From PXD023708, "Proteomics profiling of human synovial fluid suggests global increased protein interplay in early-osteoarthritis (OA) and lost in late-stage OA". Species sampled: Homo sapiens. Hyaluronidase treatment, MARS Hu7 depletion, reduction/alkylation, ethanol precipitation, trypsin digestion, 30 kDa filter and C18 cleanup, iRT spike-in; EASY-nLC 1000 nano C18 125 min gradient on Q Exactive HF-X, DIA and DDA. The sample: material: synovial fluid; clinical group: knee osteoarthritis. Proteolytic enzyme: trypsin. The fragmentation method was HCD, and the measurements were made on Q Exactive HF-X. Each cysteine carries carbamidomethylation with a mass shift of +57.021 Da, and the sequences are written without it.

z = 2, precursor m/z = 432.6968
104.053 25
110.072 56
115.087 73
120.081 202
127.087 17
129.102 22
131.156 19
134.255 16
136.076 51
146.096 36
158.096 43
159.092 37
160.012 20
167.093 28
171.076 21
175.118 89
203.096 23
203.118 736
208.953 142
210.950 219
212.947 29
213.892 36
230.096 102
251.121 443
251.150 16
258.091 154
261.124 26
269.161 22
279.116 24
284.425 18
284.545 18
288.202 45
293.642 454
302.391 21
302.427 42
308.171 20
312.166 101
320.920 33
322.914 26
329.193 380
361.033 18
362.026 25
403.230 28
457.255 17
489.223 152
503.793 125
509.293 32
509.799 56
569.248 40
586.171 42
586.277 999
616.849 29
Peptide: MFPGCPR
Confidence: low
Measured neutral mass: 863.379 Da
Labelled peaks:
104.053 → Imm-M
120.081 → Imm-F
175.118 → y1
230.096 → int. CP-CO
251.121 → a2
258.091 → int. CP
279.116 → b2
293.642 → y5++
489.223 → y4
569.248 → y5-NH3
586.277 → y5